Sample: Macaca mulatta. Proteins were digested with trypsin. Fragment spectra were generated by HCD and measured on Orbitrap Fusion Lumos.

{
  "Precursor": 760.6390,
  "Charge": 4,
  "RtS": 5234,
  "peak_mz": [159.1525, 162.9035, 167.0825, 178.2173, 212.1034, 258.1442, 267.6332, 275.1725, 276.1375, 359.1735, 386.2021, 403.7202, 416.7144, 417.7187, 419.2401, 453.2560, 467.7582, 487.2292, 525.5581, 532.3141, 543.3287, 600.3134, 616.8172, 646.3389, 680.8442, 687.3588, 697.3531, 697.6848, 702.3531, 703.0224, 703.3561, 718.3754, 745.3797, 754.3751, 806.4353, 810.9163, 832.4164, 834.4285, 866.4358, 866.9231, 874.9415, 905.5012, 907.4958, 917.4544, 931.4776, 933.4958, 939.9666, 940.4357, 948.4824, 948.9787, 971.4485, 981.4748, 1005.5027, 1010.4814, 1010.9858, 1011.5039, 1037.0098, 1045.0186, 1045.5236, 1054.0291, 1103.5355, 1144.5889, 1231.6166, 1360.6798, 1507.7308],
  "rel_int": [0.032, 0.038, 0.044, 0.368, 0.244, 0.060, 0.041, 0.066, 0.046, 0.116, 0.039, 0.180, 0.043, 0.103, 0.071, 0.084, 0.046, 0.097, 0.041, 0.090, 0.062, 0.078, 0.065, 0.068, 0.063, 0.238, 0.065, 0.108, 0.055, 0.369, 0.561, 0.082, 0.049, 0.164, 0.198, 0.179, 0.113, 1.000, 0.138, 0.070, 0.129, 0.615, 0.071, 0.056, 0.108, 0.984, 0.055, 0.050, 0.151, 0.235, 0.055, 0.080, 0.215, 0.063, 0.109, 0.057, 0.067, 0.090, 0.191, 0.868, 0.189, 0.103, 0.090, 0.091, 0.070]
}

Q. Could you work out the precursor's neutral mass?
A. Applying (m/z − 1.00728) × 4 yields 3038.527 Da.

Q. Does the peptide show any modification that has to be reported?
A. Negative.

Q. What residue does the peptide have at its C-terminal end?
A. The residue is lysine (K).

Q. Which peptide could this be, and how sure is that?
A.
1) YVRPGGGFVPNFQLFEKGDVNGEKEQK	99%

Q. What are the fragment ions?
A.
212.1034,int PN
258.1442,y2-NH3
275.1725,y2
276.1375,int FQ
359.1735,int PNF
386.2021,y3-H2O
416.7144,y7^2
417.7187,b8^2
419.2401,b3
487.2292,int PNFQ
532.3141,y4
600.3134,int PNFQL
646.3389,b12^2
680.8442,y12^2
687.3588,b7
703.0224,y18^3
703.3561,y18^3 13C
718.3754,y6
745.3797,y13-H2O^2
754.3751,y13^2
806.4353,a8
810.9163,y14^2
832.4164,y7
834.4285,b8
866.4358,y15-NH3^2
874.9415,y15^2
905.5012,a9
931.4776,y8
933.4958,b9
939.9666,y16-NH3^2
948.4824,y16^2
948.9787,y16^2 13C
1005.5027,y17^2
1045.0186,y18-H2O^2
1045.5236,y18-NH3^2
1054.0291,y18^2
1103.5355,y10
1144.5889,b11
1231.6166,y11
1360.6798,y12
1507.7308,y13

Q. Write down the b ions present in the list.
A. b3, b7, b8, b9, b11 and b12.

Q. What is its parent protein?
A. Glutathione peroxidase (GPX3, A0A1D5QUU6), residues 120 to 146 (other genes whose proteins hold it: 2).

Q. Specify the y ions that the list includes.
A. y2, y4, y6, y7, y8, y10, y11, y12, y13, y14, y15, y16, y17 and y18.